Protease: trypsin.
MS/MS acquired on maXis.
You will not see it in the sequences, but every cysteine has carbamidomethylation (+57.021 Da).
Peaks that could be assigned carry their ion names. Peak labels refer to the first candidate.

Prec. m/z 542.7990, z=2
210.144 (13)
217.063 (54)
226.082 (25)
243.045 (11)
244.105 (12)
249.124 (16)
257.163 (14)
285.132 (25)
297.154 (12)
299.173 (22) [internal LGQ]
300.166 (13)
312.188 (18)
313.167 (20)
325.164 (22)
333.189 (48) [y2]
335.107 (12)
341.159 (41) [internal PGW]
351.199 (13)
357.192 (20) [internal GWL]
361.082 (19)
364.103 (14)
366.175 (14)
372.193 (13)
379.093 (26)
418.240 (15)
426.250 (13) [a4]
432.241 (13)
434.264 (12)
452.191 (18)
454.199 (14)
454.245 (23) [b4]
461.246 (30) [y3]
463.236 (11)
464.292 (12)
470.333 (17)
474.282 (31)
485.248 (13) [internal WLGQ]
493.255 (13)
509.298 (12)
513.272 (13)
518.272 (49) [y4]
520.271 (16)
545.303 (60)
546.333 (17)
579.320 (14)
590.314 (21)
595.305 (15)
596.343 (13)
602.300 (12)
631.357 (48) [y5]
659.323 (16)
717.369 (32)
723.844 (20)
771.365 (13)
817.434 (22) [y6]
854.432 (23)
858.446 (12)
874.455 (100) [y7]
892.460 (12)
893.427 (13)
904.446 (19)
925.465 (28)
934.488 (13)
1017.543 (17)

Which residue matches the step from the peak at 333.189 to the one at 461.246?
The match is glutamine (Q): gap 128.057, residue mass 128.059.

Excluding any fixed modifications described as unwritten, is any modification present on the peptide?
Negative.

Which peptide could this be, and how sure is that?
IPGWLGQWK
Estimated confidence: near certain, 99%

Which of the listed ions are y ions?
y2, y3, y4, y5, y6 and y7.

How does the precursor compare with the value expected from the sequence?
The error is -2.9 ppm, given a calculated m/z of 542.8006.

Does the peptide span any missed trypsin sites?
Missed sites: 0.

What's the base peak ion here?
Ion y7 is the peak at m/z 874.455: the last 7 residues (GWLGQWK), charge 1+.